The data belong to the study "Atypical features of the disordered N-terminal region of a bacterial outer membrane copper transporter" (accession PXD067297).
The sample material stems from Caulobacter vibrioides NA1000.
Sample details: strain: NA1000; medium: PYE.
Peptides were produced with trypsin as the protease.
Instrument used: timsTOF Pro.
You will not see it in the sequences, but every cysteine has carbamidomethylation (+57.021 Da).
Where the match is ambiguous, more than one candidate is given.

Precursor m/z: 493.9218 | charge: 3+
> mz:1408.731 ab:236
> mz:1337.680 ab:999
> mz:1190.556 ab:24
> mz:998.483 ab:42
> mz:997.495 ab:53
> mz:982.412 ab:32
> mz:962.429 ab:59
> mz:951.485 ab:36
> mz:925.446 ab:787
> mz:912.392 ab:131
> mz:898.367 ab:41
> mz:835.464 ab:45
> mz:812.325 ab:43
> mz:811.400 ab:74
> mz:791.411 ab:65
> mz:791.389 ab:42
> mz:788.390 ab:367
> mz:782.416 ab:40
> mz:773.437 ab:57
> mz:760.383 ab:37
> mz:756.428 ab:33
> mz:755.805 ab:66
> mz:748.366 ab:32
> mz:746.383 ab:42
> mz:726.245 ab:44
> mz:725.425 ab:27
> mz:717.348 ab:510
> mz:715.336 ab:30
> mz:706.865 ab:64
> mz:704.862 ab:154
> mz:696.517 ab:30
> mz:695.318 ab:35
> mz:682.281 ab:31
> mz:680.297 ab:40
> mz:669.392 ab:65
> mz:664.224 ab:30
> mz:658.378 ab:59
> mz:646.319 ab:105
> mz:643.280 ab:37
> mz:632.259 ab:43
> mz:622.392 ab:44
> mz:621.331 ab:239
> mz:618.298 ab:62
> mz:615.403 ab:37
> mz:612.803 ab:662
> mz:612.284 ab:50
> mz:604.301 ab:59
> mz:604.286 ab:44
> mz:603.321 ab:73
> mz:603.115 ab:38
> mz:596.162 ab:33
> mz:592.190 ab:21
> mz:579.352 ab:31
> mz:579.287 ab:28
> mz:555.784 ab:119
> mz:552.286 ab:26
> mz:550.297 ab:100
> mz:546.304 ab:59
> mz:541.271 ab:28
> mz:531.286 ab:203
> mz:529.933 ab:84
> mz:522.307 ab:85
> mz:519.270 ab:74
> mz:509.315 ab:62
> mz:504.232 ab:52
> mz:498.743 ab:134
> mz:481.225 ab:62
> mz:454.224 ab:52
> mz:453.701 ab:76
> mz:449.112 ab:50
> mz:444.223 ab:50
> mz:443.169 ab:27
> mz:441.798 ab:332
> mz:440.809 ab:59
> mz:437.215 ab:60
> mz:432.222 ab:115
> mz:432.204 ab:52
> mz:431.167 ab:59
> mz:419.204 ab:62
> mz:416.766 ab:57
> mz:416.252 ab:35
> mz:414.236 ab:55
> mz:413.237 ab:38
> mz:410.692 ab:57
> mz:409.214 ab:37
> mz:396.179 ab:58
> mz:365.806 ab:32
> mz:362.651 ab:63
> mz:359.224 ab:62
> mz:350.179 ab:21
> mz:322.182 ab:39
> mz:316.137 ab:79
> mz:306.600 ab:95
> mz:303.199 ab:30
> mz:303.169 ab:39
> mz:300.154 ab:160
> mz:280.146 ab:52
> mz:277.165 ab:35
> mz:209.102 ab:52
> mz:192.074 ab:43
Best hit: AALDLAHAADVEGAR
Match confidence: secure, 99%
PTMs: none; Formula: C62H102N20O22; Calculated mass: 1478.7478 Da; Cleavages seen: 10 of 14; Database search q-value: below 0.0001; Precursor neutral mass: 1478.744 Da
Peak identities: {"internal AH": 209.102, "internal ALD": 300.154, "y7-H2O^2+": 350.179, "internal ALDL": 413.237, "y4": 432.222, "internal DLAH": 437.215, "y9-H2O^2+": 454.224, "y10^2+": 498.743, "y5": 531.286, "y12-NH3^2+": 604.286, "y12^2+": 612.803, "y6": 646.319, "y14^2+": 704.862, "y7": 717.348, "y8": 788.390, "y9": 925.446, "y13": 1337.680, "y14": 1408.731}